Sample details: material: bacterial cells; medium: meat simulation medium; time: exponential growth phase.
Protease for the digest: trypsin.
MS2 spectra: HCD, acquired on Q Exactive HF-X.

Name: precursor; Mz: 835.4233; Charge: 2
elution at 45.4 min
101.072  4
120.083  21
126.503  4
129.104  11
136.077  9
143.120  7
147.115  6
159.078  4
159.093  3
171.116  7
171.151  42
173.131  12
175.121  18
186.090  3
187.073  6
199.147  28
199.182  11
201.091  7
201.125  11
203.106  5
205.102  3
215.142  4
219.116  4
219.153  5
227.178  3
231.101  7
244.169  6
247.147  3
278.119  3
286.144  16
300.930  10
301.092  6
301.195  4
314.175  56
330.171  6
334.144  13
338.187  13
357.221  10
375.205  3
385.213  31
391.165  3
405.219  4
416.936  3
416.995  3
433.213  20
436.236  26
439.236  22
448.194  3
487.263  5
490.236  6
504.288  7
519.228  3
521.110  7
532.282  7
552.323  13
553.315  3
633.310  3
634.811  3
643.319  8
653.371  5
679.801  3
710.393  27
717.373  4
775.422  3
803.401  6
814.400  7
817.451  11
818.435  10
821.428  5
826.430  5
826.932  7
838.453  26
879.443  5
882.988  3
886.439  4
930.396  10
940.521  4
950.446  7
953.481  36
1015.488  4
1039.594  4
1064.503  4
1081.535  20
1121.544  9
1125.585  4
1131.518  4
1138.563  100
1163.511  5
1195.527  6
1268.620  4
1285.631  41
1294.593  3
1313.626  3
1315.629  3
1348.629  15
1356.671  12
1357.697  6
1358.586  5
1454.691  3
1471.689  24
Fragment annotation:
175.121	y1
338.187	y2
439.236	y3
552.323	y4
653.371	y5
710.393	y6
838.453	y7
953.481	y8
1081.535	y9
1138.563	y10
1285.631	y11
643.319	y11^2
1356.671	y12
1471.689	y13
199.147	b2
314.175	b3
385.213	b4
532.282	b5
821.428	y7-NH3
1121.544	y10-NH3
634.811	y11-NH3^2
1315.629	b13-NH3
171.151	a2
357.221	a4
504.288	a5
159.078	GT internal
186.090	GQ internal
187.073	DA internal
205.102	FG internal
215.142	TL internal
219.116	AF internal
286.144	VDA internal
334.144	DAF internal
391.165	DAFG internal
433.213	VDAF internal
101.072	imm Q
120.083	imm F
136.077	imm Y
Sequence: VVDAFGQDQGTLTYR
Reliability: firm, 99%
Modifications: none
Elemental formula: C73H112N20O25
Error: +12.7 ppm
Explained intensity: 65%
Bond coverage: 13 of 14
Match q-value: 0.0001
Measured neutral mass: 1668.832 Da
Order not fixed by the main ion series: none
Probable co-eluting peptide: EAIYNMM(+15.99)ADEIAER/2 at m/z 836.38, with b2 201.091, y3 375.205, y7 803.401, y10 1195.527, y11 1358.586